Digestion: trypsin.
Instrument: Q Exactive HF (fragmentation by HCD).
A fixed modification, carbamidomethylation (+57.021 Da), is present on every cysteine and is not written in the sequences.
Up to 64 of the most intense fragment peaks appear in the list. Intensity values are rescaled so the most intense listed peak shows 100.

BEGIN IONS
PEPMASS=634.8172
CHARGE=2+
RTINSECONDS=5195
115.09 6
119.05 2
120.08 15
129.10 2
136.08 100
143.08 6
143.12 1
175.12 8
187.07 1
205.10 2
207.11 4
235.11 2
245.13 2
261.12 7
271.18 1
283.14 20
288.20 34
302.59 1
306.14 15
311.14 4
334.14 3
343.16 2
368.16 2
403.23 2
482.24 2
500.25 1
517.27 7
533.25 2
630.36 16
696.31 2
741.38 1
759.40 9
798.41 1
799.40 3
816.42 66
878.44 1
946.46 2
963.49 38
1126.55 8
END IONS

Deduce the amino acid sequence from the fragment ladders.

Precursor m/z = 634.8172, charge = 2+, neutral mass = 1267.620 Da.

From a start of water plus a proton (19.018), the y ions read from the C-terminal end:
y1 175.12: +156.10 = R
y2 288.20: +113.08 = L/I
y3 403.23: +115.03 = D
y4 517.27: +114.04 = N
y5 630.36: +113.09 = L/I
y6 759.40: +129.04 = E
y7 816.42: +57.02 = G
y8 963.49: +147.07 = F
y9 1126.55: +163.06 = Y
Taking the last y ion from MH+ leaves 142.08 = possibly A + A

Reading the b ions from the N-terminus, with a proton (1.007) as the start:
b2 143.08: +142.07 = possibly A + A
b3 306.14: +163.06 = Y

Partial sequence: [142.07 Da]YFGELNDLR. Leu and Ile weigh the same, so both are written L.

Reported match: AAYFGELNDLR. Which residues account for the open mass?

Gap 142.07 -> AA (142.074)
The whole peptide comes to 1267.620 Da, against 1267.620 measured.

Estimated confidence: confident, 99%
Ions assigned:
y1 175.12
y2 288.20
y3 403.23
y4 517.27
y5 630.36
y6 759.40
y7 816.42
y8 963.49
y8²⁺ 482.24
y9 1126.55
b2 143.08
b3 306.14
y2-NH3 271.18
y4-NH3 500.25
y7-H2O 798.41
y7-NH3 799.40
y8-NH3 946.46
a2 115.09
int GE 187.07
int FG 205.10
int AY-CO 207.11
int AY 235.11
int YF-CO 283.14
int YF 311.14
int FGE 334.14
int LND 343.16
int YFG 368.16
imm F 120.08
imm Y 136.08